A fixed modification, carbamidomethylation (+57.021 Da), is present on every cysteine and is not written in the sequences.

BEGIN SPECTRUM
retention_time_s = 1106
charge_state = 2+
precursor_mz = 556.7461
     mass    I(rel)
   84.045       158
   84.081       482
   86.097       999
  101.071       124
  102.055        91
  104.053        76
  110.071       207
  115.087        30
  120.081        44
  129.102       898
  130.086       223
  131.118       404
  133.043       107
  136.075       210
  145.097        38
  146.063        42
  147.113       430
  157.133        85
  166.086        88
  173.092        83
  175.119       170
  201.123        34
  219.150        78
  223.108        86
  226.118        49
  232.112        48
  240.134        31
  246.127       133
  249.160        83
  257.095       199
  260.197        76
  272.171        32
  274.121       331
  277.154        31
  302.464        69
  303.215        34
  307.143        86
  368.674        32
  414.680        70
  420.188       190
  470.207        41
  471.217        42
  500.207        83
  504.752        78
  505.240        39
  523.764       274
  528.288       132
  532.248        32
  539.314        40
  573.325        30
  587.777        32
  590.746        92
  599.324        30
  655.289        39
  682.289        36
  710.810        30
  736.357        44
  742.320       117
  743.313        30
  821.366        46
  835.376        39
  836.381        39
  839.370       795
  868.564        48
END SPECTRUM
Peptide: ICPSGQYCK
Conf.: very strong, 99%
Backbone bonds with an ion: 7 of 8
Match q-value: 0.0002
Neutral mass: 1111.478 Da
Fragment assignments: 86.10 -> imm L/I; 129.10 -> y1-H2O; 839.37 -> y7; 84.08 -> imm K-NH3; 147.11 -> y1; 274.12 -> b2; 130.09 -> y1-NH3; 136.08 -> imm Y; 420.19 -> y7^2+; 84.05 -> imm Q-NH3; 246.13 -> a2; 101.07 -> imm Q; 742.32 -> y6; 133.04 -> imm C(cam); 307.14 -> y2; 500.21 -> y8^2+; 821.37 -> y7-H2O; 470.21 -> y3; 655.29 -> y5

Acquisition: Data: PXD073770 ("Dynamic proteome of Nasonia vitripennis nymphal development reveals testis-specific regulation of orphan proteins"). The sample was sourced from Nasonia vitripennis. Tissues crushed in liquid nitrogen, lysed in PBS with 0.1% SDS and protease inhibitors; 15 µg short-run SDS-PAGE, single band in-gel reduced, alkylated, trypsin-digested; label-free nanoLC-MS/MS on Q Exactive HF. enzyme=trypsin. Acquired on Q Exactive HF.